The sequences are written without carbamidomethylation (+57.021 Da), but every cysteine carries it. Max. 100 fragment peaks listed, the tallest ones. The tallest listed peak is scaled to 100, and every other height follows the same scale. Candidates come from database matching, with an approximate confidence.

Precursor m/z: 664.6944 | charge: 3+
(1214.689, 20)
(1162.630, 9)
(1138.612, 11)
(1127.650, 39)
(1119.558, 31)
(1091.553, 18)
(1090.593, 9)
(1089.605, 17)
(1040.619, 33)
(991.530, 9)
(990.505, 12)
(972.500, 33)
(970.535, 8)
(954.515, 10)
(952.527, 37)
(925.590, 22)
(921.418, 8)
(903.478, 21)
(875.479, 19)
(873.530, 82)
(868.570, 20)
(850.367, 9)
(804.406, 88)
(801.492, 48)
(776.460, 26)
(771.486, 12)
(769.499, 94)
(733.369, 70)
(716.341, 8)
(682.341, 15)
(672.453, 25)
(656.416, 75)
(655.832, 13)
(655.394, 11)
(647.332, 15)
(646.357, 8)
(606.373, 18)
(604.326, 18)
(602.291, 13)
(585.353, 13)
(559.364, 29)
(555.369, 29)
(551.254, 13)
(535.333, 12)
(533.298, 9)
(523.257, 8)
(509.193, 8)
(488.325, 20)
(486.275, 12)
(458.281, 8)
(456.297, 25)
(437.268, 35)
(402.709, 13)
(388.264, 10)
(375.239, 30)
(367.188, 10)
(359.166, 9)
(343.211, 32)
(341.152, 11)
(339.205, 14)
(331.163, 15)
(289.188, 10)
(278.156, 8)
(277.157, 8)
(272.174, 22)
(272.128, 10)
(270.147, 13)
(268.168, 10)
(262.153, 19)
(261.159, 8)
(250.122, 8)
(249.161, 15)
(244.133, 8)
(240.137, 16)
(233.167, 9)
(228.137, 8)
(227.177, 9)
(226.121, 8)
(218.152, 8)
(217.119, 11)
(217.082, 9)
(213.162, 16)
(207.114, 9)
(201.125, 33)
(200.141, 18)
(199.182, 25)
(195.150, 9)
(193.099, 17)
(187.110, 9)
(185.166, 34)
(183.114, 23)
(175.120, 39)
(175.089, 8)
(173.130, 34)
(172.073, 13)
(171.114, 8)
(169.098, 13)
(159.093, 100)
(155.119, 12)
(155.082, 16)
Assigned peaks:
218.15 → y2
289.19 → y3
388.26 → y4
535.33 → y5
268.17 → y5²⁺
606.37 → y6
873.53 → y9
437.27 → y9²⁺
1089.61 → y11
604.33 → b5
733.37 → b6
367.19 → b6²⁺
804.41 → b7
402.71 → b7²⁺
903.48 → b8
990.51 → b9
1119.56 → b10
200.14 → y2-H2O
201.13 → y2-NH3
716.34 → b6-NH3
972.50 → b9-H2O
875.48 → a8
1091.55 → a10
272.13 → internal-AEA
339.21 → internal-PGLA
486.28 → internal-PGLAF
Candidate sequences: {"RQTFAEAVSEPGLAFVAAK": "99%"}
Modified residues: none
Elemental formula: C90H142N24O27
Theoretical neutral mass: 1991.0476 Da
Intensity explained: 31%
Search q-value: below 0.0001
Neutral mass: 1991.061 Da
Residues whose order the peaks leave open: R1-A5, P11-L13, A18-K19
Looks chimeric with: LSSDGVLTVIAPR [z=2] - y1 175.12, y2 272.17, y3 343.21, y4 456.30, y5 555.37, y6 656.42, y7 769.50, y8 868.57, y9 925.59, y10 1040.62, y11 1127.65, y12 1214.69

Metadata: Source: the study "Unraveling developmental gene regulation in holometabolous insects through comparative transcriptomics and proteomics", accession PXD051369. Sample species: Bombyx mori. Conditions of this sample: material: whole animal; time: egg, freshly laid (white); stage: egg. The digesting enzyme was trypsin. Instrument and fragmentation method: Orbitrap Exploris 480, HCD.